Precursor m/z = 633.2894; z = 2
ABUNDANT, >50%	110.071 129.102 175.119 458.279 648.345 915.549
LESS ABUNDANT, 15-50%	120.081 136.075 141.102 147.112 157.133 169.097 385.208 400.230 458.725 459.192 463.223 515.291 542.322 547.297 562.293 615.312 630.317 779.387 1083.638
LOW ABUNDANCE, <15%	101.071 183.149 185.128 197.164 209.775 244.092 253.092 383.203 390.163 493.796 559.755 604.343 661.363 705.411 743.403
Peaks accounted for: 175.119 is y1 | 400.230 is y3 | 547.297 is y4 | 648.345 is y5 | 779.387 is y6 | 458.725 is y7²⁺ | 559.755 is y9²⁺ | 383.203 is y3-NH3 | 101.071 is immonium Q | 110.071 is immonium H | 120.081 is immonium F
Candidate: FSDHMTFPQR, 0.99
Modified residues: none | Mass error: -1.3 ppm | Bonds covered: 7 of 9 | Order taken from the database: S2-D3, P8-Q9

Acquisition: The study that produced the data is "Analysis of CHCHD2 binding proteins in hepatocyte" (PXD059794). Sample origin: Mus musculus. Experimental condition: material: primary hepatocytes; genotype: overexpression of human CHCHD2 (adenovirus); extract: co-immunoprecipitation eluate. Proteolysis: trypsin. The experiment used Q Exactive HF as its mass spectrometer.